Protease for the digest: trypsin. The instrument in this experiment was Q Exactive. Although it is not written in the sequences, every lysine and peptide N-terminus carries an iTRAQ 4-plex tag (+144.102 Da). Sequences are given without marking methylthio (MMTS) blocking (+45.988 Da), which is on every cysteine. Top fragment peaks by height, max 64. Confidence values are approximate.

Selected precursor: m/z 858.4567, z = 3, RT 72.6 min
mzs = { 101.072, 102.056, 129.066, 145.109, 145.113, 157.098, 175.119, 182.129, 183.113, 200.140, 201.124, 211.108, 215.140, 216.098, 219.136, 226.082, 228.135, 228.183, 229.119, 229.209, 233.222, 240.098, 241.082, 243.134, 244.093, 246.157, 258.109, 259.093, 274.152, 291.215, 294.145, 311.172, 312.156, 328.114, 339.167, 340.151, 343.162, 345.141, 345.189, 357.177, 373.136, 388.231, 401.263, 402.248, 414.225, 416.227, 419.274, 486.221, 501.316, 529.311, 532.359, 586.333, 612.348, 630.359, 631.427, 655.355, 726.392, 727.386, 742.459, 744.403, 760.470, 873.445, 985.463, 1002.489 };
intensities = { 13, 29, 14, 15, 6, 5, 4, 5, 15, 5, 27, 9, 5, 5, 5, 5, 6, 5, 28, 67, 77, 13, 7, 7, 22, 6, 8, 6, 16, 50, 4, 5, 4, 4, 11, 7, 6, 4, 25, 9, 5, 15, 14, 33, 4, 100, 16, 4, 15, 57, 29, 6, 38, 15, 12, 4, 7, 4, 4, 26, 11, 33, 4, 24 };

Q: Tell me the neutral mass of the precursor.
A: Result 2572.348 Da; calc: (m/z − 1.00728) × 3.

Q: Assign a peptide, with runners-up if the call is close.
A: EAALTNEEVGADLEQVEVLQK
Confidence: near certain, 99%

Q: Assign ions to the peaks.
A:
- y1, 291.215
- y2, 419.274
- y3, 532.359
- y4, 631.427
- y5, 760.470
- b1, 274.152
- b2, 345.189
- b3, 416.227
- b4, 529.311
- b5, 630.359
- b6, 744.403
- b7, 873.445
- b8, 1002.489
- y2-H2O, 401.263
- y2-NH3, 402.248
- y5-H2O, 742.459
- b5-H2O, 612.348
- b6-H2O, 726.392
- b8-NH3, 985.463
- a1, 246.157
- a3, 388.231
- a4, 501.316
- int. GA, 129.066
- int. VG, 157.098
- int. QV-CO, 200.140
- int. EV-CO, 201.124
- int. EV-H2O, 211.108
- int. LT, 215.140
- int. TN, 216.098
- int. NE-H2O, 226.082
- int. QV, 228.135
- int. EV, 229.119
- int. EQ-H2O, 240.098
- int. EE-H2O, 241.082
- int. LE, 243.134
- int. NE, 244.093
- int. EQ, 258.109
- int. EE, 259.093
- int. EQV-H2O, 339.167
- int. VGAD, 343.162
- int. TNE, 345.141
- int. EQV, 357.177
- int. NEE, 373.136
- int. DLEQ, 486.221
- imm(Q), 101.072
- imm(E), 102.056
- intact tag, 145.109